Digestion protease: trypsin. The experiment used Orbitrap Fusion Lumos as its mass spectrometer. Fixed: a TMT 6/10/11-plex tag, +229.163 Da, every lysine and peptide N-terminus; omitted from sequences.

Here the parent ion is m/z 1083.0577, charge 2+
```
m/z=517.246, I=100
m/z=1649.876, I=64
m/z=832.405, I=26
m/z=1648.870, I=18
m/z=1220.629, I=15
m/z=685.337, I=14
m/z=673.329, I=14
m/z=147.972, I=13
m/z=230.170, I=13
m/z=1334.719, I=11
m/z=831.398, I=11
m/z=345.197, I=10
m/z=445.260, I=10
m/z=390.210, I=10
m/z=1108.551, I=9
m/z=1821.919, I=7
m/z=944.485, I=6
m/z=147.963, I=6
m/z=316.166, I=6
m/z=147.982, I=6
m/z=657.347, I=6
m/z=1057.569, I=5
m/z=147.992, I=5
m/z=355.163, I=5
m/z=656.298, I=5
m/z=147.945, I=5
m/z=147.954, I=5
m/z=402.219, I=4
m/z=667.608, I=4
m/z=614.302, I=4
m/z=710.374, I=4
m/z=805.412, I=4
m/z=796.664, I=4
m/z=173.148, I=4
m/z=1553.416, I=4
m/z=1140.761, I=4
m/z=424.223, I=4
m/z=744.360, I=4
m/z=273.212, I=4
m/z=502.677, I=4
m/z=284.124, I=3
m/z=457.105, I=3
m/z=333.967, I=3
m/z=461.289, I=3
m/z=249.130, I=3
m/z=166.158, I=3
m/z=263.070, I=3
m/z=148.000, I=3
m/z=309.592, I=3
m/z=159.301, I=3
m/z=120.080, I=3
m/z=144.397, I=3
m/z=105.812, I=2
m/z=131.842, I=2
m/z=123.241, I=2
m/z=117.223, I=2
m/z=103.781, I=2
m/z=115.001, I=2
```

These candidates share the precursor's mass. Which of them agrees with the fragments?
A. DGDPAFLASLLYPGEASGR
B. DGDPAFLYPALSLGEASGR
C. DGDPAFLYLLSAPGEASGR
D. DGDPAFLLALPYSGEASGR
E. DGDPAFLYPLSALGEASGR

Candidate C: DGDPAFLYLLSAPGEASGR.

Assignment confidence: 99%
Annotation:
* 517.246 = b3
* 832.405 = b6
* 1648.870 = y16
* 1220.629 = y12
* 685.337 = b5
* 673.329 = y7
* 230.170 = whole tag
* 1334.719 = b10
* 831.398 = y9
* 345.197 = b1
* 390.210 = y4
* 1108.551 = b8
* 944.485 = y10
* 316.166 = internal PAF
* 1057.569 = y11
* 355.163 = internal APGE
* 656.298 = y7-NH3
* 402.219 = b2
* 614.302 = b4
* 424.223 = internal FLY
* 744.360 = y8
* 284.124 = internal DPA
* 120.080 = immonium F